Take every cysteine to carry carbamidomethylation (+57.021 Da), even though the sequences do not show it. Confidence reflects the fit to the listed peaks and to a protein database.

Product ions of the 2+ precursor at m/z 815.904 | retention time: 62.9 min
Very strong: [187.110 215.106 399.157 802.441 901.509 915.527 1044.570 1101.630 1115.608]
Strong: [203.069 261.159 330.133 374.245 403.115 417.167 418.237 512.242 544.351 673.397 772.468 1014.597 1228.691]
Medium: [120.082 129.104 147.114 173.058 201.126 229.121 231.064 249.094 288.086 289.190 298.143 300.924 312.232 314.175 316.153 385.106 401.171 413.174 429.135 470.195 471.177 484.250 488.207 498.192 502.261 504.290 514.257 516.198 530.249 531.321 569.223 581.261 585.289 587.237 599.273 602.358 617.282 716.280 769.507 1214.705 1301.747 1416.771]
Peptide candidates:
1. DGN[Deamidated]DLAEIEAAIEAAK: 0.99
Bonds covered: 13 of 15 | Protein: Transketolase (tkt, A0AAW9JZU0) | Residues: 219-234 | Order taken from the database: D1-G2
Fragment ions:
147.114	y1
289.190	y3
418.237	y4
531.321	y5
602.358	y6
673.397	y7
802.441	y8
915.527	y9
1044.570	y10
1115.608	y11
1228.691	y12
173.058	b2
288.086	b3
403.115	b4
516.198	b5
587.237	b6
716.280	b7
129.104	y1-18
201.126	y2-17
385.106	b4-18
498.192	b5-18
569.223	b6-18
488.207	a5
314.175	int(LAE)
401.171	int(GN[Deamidated]DL)

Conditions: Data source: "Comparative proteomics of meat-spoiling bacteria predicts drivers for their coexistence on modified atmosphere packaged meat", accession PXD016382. Five meat-spoiling bacteria (Brochothrix thermosphacta and four lactic acid bacteria of the genera Carnobacterium and Leuconostoc) were grown in a meat simulation medium under constant aeration with air, 100% N2, 30% CO2/70% O2 or 30% CO2/70% N2. The study asks how oxygen and carbon dioxide reshape each species' proteome, using label-free quantitative proteomics of exponential-phase cells from triplicate cultures. Recorded for this sample: material: bacterial cells; medium: meat simulation medium; time: exponential growth phase. Proteolysis: trypsin. The instrument was Q Exactive HF-X, and the fragmentation method was HCD.